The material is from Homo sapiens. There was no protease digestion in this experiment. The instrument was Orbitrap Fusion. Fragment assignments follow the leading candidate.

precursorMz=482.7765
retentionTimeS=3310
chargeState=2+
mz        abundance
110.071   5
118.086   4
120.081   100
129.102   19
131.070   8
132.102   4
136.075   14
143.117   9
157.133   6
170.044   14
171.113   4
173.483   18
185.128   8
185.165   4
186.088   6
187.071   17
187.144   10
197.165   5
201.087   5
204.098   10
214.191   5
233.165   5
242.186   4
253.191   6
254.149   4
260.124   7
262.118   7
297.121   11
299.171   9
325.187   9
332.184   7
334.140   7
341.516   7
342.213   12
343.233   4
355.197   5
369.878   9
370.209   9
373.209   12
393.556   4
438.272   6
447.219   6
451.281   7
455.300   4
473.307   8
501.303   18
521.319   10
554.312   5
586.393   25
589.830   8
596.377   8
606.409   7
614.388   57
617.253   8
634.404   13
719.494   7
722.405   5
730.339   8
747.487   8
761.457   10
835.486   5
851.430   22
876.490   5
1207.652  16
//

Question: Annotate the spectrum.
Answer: 204.098: y2, 242.186: b2, 343.233: b3, 501.303: b5, 614.388: b6, 761.457: b7, 186.088: y2-H2O, 187.071: y2-NH3, 334.140: y3-NH3, 447.219: y4-NH3, 596.377: b6-H2O, 214.191: a2, 473.307: a5, 586.393: a6, 260.124: internal TSA, 373.209: internal LTSA, 120.081: Imm-F

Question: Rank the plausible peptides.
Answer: KLTSALFNA
Confidence: 0.99

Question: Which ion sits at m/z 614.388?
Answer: Identity of m/z 614.388: b6 - the first 6 residues (KLTSAL), charge 1+.